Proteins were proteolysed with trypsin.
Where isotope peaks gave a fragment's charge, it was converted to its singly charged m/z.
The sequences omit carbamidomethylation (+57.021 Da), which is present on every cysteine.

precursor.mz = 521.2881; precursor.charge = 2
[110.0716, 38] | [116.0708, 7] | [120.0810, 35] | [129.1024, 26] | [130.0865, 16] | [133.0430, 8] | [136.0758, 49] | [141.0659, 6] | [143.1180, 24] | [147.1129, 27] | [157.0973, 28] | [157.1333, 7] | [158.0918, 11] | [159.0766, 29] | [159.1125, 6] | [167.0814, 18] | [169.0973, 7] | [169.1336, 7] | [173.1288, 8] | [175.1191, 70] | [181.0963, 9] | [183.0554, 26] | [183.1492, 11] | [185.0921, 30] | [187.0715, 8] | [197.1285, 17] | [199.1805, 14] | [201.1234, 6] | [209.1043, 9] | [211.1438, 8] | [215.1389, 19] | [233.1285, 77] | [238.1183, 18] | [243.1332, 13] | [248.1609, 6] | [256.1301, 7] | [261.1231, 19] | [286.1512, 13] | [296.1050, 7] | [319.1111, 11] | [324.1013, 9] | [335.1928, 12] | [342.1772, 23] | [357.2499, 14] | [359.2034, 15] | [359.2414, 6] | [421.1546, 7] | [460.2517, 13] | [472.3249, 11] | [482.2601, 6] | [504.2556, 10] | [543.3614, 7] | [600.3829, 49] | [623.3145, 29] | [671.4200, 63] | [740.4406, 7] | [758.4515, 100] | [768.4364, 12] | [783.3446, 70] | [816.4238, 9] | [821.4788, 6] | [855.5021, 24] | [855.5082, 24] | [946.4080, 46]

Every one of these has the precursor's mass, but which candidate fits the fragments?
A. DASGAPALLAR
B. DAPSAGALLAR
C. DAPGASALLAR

The answer is DAPSAGALLAR, option B.

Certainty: 99%
Peak assignments:
| m/z | ion |
|---|---|
| 175.1191 | y1 |
| 359.2414 | y3 |
| 472.3249 | y4 |
| 543.3614 | y5 |
| 600.3829 | y6 |
| 671.4200 | y7 |
| 758.4515 | y8 |
| 855.5021 | y9 |
| 187.0715 | b2 |
| 158.0918 | y1-17 |
| 740.4406 | y8-18 |
| 159.0766 | a2 |
| 256.1301 | a3 |